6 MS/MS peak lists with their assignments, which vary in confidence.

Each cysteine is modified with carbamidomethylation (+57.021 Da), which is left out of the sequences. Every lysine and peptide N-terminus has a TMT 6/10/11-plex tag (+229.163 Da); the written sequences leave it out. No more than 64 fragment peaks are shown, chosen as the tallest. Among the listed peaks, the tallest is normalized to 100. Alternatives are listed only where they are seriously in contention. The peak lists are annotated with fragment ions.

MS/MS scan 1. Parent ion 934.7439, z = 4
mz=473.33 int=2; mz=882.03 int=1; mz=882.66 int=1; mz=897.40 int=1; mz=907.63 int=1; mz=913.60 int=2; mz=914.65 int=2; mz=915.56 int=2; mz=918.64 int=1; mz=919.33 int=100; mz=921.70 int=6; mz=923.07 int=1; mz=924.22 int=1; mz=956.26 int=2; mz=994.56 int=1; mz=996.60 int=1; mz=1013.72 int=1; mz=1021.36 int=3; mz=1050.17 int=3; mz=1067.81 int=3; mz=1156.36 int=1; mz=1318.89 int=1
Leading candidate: unknown

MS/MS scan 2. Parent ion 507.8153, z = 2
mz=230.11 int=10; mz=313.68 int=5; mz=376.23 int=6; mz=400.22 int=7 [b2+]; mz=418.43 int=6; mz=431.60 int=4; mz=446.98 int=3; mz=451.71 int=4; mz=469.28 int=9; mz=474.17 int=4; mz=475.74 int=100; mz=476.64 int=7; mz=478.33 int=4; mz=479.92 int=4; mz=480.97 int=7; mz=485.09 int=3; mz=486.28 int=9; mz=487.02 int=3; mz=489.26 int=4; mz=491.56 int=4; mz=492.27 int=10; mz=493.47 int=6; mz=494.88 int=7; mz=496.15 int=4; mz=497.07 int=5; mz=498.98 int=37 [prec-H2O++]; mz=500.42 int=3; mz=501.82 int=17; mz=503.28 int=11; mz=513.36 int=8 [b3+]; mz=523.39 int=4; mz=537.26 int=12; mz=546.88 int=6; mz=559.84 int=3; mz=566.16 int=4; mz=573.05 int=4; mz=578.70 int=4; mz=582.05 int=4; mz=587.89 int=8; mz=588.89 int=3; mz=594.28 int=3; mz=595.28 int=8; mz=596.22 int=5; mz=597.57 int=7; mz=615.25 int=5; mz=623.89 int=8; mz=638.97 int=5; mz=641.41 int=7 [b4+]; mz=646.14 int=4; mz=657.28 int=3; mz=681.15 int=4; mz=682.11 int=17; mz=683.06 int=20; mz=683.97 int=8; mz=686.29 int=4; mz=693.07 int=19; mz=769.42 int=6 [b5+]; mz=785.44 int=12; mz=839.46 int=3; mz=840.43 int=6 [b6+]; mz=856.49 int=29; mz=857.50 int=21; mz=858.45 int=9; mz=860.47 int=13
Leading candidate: GLLQQAR, probability 0.65; other, probability 0.35

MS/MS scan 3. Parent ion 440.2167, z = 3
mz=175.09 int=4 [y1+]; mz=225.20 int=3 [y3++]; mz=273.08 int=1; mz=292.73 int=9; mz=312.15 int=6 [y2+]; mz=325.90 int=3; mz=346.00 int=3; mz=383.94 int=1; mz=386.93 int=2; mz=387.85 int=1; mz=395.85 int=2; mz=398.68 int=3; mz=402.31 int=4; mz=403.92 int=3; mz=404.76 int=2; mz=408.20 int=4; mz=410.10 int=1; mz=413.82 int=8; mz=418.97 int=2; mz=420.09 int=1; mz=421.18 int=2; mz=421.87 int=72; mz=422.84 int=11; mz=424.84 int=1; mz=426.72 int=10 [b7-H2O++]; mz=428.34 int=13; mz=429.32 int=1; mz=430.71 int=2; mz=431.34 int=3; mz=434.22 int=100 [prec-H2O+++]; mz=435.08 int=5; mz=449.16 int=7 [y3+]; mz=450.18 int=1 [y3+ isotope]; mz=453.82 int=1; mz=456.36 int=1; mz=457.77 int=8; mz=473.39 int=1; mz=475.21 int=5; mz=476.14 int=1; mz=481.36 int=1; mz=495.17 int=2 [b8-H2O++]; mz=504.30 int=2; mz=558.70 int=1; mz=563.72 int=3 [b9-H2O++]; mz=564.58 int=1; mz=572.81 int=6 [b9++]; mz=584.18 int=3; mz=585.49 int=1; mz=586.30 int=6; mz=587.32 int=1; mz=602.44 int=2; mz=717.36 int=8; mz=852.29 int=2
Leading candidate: GNAGGM[+15.9949]HHHR, probability 0.30; other, probability 0.70

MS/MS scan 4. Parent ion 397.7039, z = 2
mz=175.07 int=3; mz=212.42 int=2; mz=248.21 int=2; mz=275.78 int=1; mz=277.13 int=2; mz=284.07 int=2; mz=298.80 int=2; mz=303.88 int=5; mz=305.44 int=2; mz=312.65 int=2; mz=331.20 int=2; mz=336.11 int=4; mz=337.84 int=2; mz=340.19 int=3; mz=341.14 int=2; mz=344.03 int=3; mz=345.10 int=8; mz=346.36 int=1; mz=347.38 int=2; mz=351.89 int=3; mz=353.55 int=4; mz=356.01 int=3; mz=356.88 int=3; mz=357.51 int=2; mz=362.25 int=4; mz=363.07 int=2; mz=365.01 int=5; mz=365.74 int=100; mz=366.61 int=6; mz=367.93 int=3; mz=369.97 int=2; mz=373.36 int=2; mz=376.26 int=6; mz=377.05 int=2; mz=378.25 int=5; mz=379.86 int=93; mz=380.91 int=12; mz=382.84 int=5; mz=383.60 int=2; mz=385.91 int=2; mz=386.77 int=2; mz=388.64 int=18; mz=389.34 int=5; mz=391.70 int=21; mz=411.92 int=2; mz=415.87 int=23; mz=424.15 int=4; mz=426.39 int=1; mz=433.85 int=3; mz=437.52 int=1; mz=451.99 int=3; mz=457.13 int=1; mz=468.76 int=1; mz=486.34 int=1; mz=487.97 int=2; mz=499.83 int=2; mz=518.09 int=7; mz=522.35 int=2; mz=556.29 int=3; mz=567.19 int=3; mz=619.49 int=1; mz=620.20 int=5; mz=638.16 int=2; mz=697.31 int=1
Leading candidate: no confident match

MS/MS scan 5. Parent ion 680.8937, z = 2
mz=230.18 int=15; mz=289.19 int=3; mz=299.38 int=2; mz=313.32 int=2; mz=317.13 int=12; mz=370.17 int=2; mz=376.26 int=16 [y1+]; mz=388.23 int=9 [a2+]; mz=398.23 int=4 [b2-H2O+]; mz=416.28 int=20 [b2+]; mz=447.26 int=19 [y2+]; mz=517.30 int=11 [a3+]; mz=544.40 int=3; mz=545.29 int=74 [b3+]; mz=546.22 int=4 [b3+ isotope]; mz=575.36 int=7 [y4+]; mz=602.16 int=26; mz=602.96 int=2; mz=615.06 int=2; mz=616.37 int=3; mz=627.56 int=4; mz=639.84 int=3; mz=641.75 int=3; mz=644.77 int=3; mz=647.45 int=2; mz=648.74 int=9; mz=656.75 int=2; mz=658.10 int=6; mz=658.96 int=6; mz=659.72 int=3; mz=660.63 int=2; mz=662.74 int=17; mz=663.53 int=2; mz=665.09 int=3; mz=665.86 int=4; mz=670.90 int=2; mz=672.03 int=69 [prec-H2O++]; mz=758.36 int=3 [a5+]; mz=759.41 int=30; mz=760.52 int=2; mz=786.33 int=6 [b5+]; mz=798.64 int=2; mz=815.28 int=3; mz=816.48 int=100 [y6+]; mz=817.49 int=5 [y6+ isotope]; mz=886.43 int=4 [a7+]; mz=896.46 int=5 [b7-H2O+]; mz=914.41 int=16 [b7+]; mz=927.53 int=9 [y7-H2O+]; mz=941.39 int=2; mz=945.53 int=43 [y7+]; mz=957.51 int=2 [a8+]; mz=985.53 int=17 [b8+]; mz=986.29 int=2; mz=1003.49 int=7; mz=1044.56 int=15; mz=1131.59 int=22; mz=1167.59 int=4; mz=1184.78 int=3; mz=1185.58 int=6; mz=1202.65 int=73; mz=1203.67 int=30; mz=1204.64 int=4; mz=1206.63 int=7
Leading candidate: EGEIQAGAK, probability 0.55; other, probability 0.45

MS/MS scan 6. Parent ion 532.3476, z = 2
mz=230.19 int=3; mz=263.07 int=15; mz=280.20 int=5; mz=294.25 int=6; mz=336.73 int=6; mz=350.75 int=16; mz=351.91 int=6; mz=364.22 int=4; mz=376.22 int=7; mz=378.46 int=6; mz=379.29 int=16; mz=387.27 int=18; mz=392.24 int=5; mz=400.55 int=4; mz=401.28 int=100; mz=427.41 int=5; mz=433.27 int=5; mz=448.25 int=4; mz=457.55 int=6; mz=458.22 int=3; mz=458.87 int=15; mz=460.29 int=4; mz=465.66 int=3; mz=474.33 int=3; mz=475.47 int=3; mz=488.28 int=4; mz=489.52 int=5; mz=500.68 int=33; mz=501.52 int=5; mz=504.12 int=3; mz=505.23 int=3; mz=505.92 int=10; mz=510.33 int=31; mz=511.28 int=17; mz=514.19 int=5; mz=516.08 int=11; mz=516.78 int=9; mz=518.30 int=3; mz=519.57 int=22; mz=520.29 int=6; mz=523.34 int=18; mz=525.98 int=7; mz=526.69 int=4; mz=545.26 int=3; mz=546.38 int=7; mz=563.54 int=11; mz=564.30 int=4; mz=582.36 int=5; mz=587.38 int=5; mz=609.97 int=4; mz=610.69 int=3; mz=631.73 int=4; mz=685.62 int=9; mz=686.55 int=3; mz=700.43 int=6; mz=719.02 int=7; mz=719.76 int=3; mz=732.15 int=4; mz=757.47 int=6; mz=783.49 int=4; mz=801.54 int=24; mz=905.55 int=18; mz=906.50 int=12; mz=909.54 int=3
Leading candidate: no peptide assigned

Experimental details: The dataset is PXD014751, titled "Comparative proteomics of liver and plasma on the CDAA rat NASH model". The sample originates from Rattus norvegicus. Rats were fed a choline-deficient L-amino acid-defined (CDAA) diet with cholesterol to induce NASH or a choline-supplemented (CSAA) control diet, and liver and plasma were profiled by TMT proteomics at 12 weeks to find fibrosis-predictive plasma biomarkers. Healthy and diseased animals were distributed equally across TMT plexes, and the results were integrated with liver RNA-Seq and histology. Proteolysis was carried out with trypsin. The peptide ions were fragmented by CID; the mass spectrometer was Orbitrap Fusion Lumos. Fragment masses are of low resolution, good to about 0.5 m/z.